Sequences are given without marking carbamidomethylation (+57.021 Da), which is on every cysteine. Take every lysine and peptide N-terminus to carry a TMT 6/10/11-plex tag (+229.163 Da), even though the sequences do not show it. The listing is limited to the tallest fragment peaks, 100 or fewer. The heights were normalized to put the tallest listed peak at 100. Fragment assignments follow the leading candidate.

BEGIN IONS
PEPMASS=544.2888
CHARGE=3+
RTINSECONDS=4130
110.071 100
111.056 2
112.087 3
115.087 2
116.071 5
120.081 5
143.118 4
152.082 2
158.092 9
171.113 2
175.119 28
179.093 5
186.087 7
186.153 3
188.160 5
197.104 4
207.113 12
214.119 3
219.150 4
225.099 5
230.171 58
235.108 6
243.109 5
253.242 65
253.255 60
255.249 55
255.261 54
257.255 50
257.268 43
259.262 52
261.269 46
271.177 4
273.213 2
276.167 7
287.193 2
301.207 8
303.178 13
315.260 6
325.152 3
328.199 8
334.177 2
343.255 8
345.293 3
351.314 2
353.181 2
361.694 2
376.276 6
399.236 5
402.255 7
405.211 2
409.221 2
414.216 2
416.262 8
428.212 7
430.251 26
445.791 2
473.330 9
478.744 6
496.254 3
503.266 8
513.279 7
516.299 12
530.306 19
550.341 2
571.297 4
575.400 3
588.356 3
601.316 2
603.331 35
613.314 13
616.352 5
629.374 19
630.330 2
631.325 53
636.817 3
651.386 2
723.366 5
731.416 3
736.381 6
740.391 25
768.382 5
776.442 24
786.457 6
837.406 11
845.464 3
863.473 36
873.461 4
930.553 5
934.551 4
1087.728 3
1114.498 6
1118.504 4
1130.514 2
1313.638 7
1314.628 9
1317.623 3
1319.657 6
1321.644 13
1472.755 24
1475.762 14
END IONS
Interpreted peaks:
110.071  H immonium
230.171  whole tag
631.325  b4
863.473  y8
603.331  a4
175.119  y1
430.251  b2
740.391  a5
776.442  y7
530.306  y5
629.374  y6
613.314  b4-H2O
516.299  a3
837.406  b6-H2O
158.092  y1-NH3
328.199  y3-NH3
301.207  b1
416.262  y4
428.212  b6 2+
513.279  y5-NH3
402.255  a2
243.109  int. NAG
768.382  b5
120.081  F immonium
399.236  y4-NH3
271.177  y2-NH3
845.464  y8-H2O
112.087  R-NH3 immonium
273.213  a1
334.177  int. SFV
Interpretation: AENSHSFVNAGIR
Est. probability: 99%
Formula: C67[13C]4H112N21[15N]O22 | Theoretical neutral mass: 1629.8426 Da | Error: +1.2 ppm | Matched intensity: 43% | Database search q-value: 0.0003

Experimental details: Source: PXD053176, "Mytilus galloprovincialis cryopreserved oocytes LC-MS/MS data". Organism of origin: Mytilus galloprovincialis. Recorded for this sample: material: oocytes; multiplexed conditions: seawater control, DMSO 1.5 M, ethylene glycol 1.5 M, each cryoprotectant with flash freezing or monitored slow freezing; fraction: 4. Peptides were produced with trypsin as the protease. Spectra were acquired on LTQ Orbitrap Elite.